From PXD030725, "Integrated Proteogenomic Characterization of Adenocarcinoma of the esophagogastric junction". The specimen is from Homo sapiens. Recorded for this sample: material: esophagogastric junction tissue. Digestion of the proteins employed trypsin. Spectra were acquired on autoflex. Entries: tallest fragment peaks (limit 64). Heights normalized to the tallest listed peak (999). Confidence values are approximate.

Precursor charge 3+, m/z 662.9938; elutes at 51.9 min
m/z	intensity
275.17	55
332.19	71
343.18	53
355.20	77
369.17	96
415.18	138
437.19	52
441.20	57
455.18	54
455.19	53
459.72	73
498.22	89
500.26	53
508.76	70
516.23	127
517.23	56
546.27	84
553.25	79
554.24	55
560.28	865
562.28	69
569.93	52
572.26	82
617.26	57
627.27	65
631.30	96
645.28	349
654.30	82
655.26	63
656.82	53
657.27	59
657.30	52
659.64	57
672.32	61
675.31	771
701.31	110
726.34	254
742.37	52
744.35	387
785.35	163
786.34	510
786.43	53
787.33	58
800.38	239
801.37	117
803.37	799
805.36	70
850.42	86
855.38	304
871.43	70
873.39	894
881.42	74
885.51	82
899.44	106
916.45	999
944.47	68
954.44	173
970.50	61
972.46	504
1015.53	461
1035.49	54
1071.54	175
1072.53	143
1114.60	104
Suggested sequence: TAGAGTGEVEVVIQDPMGQK
Match confidence: very strong
Molecular formula: C83H139N23O31S
Bonds covered: 11 of 19
Neutral mass: 1985.960 Da
Specificity: one end was not made by the enzyme
Annotated peaks:
m/z 275.17: y2
m/z 332.19: y3
m/z 560.28: y5
m/z 675.31: y6
m/z 803.37: y7
m/z 916.45: y8
m/z 1015.53: y9
m/z 1114.60: y10
m/z 516.23: b7
m/z 645.28: b8
m/z 744.35: b9
m/z 873.39: b10
m/z 972.46: b11
m/z 1071.54: b12
m/z 657.30: y6-H2O
m/z 785.35: y7-H2O
m/z 786.34: y7-NH3
m/z 899.44: y8-NH3
m/z 498.22: b7-H2O
m/z 627.27: b8-H2O
m/z 726.34: b9-H2O
m/z 855.38: b10-H2O
m/z 954.44: b11-H2O
m/z 944.47: a11
m/z 415.18: internal GEVE